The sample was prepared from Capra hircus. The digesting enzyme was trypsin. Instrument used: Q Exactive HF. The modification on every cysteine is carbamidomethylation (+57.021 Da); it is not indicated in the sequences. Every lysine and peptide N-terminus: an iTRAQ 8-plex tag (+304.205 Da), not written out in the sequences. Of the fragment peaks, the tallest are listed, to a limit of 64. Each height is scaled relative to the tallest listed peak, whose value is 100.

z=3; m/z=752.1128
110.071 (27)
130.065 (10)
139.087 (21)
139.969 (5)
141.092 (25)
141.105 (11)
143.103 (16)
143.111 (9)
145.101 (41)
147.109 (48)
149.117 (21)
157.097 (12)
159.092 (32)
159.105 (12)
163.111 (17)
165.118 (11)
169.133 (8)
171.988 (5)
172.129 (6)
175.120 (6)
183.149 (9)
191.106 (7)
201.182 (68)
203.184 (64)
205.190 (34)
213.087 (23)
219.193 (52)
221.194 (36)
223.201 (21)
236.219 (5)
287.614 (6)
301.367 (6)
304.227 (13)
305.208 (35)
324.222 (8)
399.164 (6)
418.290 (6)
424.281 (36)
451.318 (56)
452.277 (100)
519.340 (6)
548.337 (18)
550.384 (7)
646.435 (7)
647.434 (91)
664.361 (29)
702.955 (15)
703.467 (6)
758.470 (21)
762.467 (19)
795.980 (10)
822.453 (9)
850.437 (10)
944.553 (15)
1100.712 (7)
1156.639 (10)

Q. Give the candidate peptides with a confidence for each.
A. FPDWPIKDPVK 99%

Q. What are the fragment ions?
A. 159.092 -> immonium W, 324.222 -> y3++, 399.164 -> internal PDW, 424.281 -> a1+, 451.318 -> y1+, 452.277 -> b1+, 550.384 -> y2+, 647.434 -> y3+, 664.361 -> b3+, 702.955 -> y7++, 758.470 -> internal PIKD, 762.467 -> y4+, 795.980 -> y8++, 850.437 -> b4+